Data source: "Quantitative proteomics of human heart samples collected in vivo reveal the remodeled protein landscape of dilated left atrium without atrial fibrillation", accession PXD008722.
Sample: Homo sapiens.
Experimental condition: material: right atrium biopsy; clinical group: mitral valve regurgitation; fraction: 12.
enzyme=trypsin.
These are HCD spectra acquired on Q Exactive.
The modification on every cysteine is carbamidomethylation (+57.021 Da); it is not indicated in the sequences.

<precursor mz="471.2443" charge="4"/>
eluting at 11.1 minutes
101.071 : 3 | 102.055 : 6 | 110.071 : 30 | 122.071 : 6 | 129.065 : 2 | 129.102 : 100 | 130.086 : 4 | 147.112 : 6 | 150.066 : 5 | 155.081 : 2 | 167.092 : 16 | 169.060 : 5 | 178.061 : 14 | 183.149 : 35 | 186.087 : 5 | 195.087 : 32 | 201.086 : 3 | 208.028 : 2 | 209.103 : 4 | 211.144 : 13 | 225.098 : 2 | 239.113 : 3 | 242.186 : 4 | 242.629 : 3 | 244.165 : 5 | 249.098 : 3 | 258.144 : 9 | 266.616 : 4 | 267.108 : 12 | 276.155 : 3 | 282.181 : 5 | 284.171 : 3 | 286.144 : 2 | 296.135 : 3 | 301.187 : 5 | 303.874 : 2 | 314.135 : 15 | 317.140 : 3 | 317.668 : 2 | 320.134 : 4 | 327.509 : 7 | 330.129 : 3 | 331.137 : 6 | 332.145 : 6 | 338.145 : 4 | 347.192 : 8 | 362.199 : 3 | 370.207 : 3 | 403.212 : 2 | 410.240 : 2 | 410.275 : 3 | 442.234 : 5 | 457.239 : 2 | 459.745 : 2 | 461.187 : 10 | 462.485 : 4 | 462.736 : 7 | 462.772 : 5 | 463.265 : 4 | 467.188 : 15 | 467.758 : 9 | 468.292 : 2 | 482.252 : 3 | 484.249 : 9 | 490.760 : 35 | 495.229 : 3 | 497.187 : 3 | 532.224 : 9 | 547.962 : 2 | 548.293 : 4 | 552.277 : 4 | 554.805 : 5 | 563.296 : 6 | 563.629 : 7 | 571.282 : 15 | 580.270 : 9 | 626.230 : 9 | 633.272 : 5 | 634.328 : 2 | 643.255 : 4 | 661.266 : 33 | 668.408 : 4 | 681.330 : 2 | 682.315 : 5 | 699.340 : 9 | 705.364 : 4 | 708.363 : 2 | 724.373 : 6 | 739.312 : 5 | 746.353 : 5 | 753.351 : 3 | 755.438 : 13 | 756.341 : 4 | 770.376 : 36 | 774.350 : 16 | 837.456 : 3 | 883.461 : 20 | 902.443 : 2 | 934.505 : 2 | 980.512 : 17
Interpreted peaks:
  147.112 y1+ +K
  276.155 y2+ +T[Formyl]
  347.192 y3+ +A
  484.249 y4+ +H
  242.629 y4++
  571.282 y5+ +S
  286.144 y5++
  699.340 y6+ +Q
  770.376 y7+ +A
  883.461 y8+ +L
  442.234 y8++
  980.512 y9+ +P
  490.760 y9++
  327.509 y9+++
  554.805 y10++ +K
  370.207 y10+++
  563.296 y15+++
  195.087 b2+ +GH
  332.145 b3+ +H
  461.187 b4+ +E
  532.224 b5+ +A
  266.616 b5++
  661.266 b6+ +E
  331.137 b6++
  774.350 b7+ +I
  902.443 b8+ +K
  129.102 y1-H2O+
  130.086 y1-NH3+
  258.144 y2-H2O+
  681.330 y6-H2O+
  682.315 y6-NH3+
  753.351 y7-NH3+
  482.252 y9-NH3++
  314.135 b3-H2O+
  643.255 b6-H2O+
  756.341 b7-H2O+
  167.092 a2+
  633.272 a6+
  746.353 a7+
  183.149 int PL-CO
  201.086 int EA
  209.103 int HA
  211.144 int PL
  225.098 int SH
  239.113 int HE-CO
  242.186 int IK
  249.098 int HE-H2O
  267.108 int HE
  282.181 int PLA
  296.135 int SHA
  320.134 int HEA-H2O
  330.129 int EAE
  338.145 int HEA
  410.240 int PLAQ
  410.275 int KPLA
  467.188 int HEAE
  634.328 int PLAQSH
  101.071 Q immonium
  102.055 E immonium
  110.071 H immonium
  563.629 y15+++ M+1
Hits:
#1 GHHEAEIKPLAQSHAT[Formyl]K (tentative, 45%)
#2 GHHEAELKPLAQSHAT[Formyl]K (tentative, 45%)